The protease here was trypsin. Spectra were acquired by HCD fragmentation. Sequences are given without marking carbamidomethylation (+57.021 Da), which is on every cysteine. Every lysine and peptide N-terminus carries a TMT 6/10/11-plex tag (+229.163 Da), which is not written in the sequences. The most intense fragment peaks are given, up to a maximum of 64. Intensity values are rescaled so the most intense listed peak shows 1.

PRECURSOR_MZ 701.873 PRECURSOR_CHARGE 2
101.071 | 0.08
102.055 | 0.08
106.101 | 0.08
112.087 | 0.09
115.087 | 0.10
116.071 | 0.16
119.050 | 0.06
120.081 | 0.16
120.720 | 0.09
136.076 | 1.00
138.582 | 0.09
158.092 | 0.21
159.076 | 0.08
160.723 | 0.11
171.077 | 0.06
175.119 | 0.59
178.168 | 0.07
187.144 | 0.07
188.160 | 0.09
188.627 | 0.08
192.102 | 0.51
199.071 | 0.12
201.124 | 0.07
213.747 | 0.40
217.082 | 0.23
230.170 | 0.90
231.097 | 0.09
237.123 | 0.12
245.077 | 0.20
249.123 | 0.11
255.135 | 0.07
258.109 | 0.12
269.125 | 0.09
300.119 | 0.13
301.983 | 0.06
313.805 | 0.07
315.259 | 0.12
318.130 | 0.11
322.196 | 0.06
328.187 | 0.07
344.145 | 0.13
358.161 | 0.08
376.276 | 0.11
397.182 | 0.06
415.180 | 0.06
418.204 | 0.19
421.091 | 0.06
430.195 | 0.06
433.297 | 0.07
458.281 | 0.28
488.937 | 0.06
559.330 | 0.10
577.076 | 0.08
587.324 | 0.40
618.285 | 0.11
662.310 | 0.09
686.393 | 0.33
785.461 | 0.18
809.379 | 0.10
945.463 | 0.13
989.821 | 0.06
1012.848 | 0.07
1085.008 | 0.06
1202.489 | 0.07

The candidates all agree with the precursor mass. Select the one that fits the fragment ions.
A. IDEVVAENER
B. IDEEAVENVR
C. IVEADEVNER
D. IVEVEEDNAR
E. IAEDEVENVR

Select A (IDEVVAENER).

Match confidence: confident, 99%
Ion assignments: y_1 175.119 | y_3 418.204 | y_5 618.285 | y_8 945.463 | b_2 458.281 | b_3 587.324 | b_4 686.393 | b_5 785.461 | y_1-17 158.092 | a_1 315.259 | a_3 559.330 | internal EVV 328.187 | internal DEV 344.145 | immonium E 102.055 | immonium R-17 112.087 | whole tag 230.170